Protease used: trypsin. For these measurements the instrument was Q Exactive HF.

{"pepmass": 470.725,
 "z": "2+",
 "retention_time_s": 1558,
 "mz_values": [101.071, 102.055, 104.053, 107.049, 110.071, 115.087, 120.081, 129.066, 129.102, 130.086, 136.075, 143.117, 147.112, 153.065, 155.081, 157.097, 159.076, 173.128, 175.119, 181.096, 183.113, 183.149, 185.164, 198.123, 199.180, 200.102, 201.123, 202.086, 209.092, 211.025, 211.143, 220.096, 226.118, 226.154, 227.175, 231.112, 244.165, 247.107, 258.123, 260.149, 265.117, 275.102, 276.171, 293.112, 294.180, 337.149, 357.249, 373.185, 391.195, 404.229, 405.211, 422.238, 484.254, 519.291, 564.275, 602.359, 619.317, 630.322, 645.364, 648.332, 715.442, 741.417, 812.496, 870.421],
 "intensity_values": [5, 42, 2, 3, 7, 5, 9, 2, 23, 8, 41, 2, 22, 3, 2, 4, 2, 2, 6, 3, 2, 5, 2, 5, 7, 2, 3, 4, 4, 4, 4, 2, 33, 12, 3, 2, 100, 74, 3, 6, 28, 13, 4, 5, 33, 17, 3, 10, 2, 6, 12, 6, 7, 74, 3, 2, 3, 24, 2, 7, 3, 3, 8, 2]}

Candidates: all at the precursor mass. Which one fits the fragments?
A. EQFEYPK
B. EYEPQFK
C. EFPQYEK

Candidate B. b and y ions matched to peaks: 2 for A, 7 for B and 1 for C.

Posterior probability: 0.99
Peaks accounted for:
m/z 519.291: y4
m/z 102.055: a1
m/z 136.075: imm Y
m/z 226.118: int PQ
m/z 294.180: y2
m/z 265.117: a2
m/z 630.322: y5-18
m/z 129.102: y1-18
m/z 147.112: y1
m/z 275.102: b2-18
m/z 405.211: y3-17
m/z 373.185: int PQF
m/z 120.081: imm F
m/z 130.086: y1-17
m/z 648.332: y5
m/z 422.238: y3
m/z 260.149: y4^2
m/z 404.229: y3-18
m/z 293.112: b2
m/z 101.071: imm Q
m/z 198.123: int PQ-28
m/z 276.171: y2-18